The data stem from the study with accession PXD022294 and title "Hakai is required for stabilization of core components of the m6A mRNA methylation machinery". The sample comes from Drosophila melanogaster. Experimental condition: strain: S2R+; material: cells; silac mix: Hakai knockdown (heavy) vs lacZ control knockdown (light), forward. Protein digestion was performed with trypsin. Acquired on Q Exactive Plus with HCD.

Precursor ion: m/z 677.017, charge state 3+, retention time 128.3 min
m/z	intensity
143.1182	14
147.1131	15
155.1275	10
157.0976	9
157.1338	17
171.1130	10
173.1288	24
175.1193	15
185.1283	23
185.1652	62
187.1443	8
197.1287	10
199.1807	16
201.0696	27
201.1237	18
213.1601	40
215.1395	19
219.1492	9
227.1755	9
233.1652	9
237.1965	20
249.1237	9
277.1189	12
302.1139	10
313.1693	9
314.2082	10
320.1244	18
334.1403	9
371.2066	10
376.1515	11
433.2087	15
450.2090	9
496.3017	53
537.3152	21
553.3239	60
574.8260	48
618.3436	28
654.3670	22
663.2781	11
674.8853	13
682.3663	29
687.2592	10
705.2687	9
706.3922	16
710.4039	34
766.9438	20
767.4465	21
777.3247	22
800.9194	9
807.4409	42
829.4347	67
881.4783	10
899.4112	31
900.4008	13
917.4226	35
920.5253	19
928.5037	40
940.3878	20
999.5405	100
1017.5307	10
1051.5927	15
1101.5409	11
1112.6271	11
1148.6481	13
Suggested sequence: IVTGSEDNTIAVFEGPPFK(+8.01)
How sure: 99%
Mods: a heavy SILAC label on K19
Molecular formula: C86[13C]6H141N19[15N]2O30
Theoretical neutral mass: 2028.0295 Da
Bonds covered: 10 of 18
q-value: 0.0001
Observed mass: 2028.029 Da
Order taken from the database: I1-V2, G4-T9, P16-F18
Peaks accounted for: {"int. AV-CO": 143.1182, "y(1)": 155.1275, "int. IA-CO": 157.1338, "int. AV": 171.1130, "int. VT-CO": 173.1288, "int. IA": 185.1283, "a(2)": 185.1652, "int. TI-CO": 187.1443, "int. TI-H2O": 197.1287, "int. VT": 201.1237, "b(2)": 213.1601, "int. TI": 215.1395, "int. FE-CO": 249.1237, "int. FE": 277.1189, "b(3)": 314.2082, "int. FEG": 334.1403, "int. VFEG": 433.2087, "y(4)": 496.3017, "y(5)": 553.3239, "y(6)": 682.3663, "y(7)": 829.4347, "b(9)-H2O": 899.4112, "b(9)-NH3": 900.4008, "b(9)": 917.4226, "y(8)": 928.5037, "y(9)": 999.5405, "b(11)": 1101.5409, "y(10)": 1112.6271}